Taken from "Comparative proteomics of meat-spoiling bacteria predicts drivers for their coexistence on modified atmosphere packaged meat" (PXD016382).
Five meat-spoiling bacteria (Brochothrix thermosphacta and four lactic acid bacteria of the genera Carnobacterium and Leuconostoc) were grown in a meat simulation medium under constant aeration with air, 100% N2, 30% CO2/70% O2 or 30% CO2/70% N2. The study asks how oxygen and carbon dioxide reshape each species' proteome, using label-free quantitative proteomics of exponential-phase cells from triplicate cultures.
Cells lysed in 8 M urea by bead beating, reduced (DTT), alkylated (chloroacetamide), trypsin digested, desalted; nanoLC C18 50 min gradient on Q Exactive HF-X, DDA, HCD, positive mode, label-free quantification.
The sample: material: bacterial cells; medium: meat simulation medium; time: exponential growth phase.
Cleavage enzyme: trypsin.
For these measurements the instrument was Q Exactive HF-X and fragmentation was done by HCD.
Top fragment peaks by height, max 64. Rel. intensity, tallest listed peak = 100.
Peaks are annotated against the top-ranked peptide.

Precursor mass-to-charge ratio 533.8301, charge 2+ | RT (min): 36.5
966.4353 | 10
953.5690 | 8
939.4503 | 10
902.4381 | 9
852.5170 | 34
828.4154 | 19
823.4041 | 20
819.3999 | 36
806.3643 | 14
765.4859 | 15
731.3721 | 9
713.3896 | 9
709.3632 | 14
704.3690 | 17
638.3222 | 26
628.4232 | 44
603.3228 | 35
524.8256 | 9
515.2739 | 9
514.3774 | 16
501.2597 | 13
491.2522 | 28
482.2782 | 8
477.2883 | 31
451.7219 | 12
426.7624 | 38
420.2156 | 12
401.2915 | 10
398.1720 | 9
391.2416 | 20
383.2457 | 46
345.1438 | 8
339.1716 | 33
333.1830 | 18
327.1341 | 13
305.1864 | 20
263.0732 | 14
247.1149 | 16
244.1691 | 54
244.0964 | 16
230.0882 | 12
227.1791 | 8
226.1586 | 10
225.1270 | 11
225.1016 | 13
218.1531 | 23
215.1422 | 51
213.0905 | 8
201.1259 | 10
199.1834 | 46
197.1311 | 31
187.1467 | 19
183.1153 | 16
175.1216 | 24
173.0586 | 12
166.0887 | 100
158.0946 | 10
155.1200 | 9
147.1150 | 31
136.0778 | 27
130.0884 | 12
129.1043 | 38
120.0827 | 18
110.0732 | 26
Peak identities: imm H 110.0732 | y1-NH3 158.0946 | y1 175.1216 | a2 187.1467 | b2-H2O 197.1311 | b2 215.1422 | y6^2 383.2457 | y3 401.2915 | y7^2 426.7624 | y8^2 477.2883 | y4 514.3774 | p-H2O^2 524.8256 | y5 628.4232 | y6 765.4859 | y7 852.5170 | y8 953.5690
Top hit: LTSHNLILR [0.99]
PTMs: none; Elemental formula: C47H83N15O13; Monoisotopic mass: 1065.6295 Da; Error: +15.1 ppm; Bonds covered: 7 of 8; From protein: Thiol reductant ABC exporter subunit CydC (cydC, A0A1D2M062); Observed mass: 1065.646 Da; Order not shown by the fragments: none